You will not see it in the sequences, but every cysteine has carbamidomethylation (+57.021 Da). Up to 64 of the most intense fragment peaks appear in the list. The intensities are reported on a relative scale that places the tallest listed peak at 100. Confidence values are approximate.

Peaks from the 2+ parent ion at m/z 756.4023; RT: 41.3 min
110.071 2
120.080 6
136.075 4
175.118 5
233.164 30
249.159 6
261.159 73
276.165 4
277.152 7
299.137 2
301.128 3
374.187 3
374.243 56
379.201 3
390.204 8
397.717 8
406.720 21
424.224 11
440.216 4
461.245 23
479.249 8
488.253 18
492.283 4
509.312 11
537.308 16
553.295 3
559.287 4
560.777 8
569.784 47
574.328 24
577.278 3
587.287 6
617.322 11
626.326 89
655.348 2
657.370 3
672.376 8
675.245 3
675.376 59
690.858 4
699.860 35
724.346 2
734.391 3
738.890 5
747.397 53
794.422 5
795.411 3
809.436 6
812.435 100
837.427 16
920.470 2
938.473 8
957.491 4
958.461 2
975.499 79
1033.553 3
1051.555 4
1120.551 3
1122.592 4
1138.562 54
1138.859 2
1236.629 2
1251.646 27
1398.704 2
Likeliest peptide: LFLYYHTLANTR 0.99
Modifications: none
Formula: C72H106N18O18
Precursor mass error: -2.1 ppm
Intensity explained: 96%
Observed mass: 1510.790 Da
Assignments:
* 110.071 = imm H
* 120.080 = imm F
* 136.075 = imm Y
* 175.118 = y1
* 233.164 = a2
* 249.159 = internal LY-CO
* 261.159 = b2
* 276.165 = y2
* 277.152 = internal LY
* 301.128 = internal YH
* 374.243 = b3
* 390.204 = y3
* 397.717 = y7-H2O 2+
* 406.720 = y7 2+
* 424.224 = internal FLY
* 440.216 = internal LYY
* 461.245 = y4
* 479.249 = y8-H2O 2+
* 488.253 = y8 2+
* 509.312 = a4
* 537.308 = b4
* 560.777 = y9-H2O 2+
* 569.784 = y9 2+
* 574.328 = y5
* 577.278 = internal LYYH
* 587.287 = internal FLYY
* 617.322 = y10-H2O 2+
* 626.326 = y10 2+
* 657.370 = y6-H2O
* 675.376 = y6
* 690.858 = y11-H2O 2+
* 699.860 = y11 2+
* 747.397 = precursor-H2O 2+
* 794.422 = y7-H2O
* 795.411 = y7-NH3
* 809.436 = a6
* 812.435 = y7
* 837.427 = b6
* 920.470 = b7-H2O
* 938.473 = b7
* 957.491 = y8-H2O
* 975.499 = y8
* 1033.553 = b8-H2O
* 1051.555 = b8
* 1120.551 = y9-H2O
* 1122.592 = b9
* 1138.562 = y9
* 1236.629 = b10
* 1251.646 = y10
* 1398.704 = y11

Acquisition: Conditions of this sample: run type: standard. Fragmentation: HCD. No biological sample was used; the peptides were synthesised.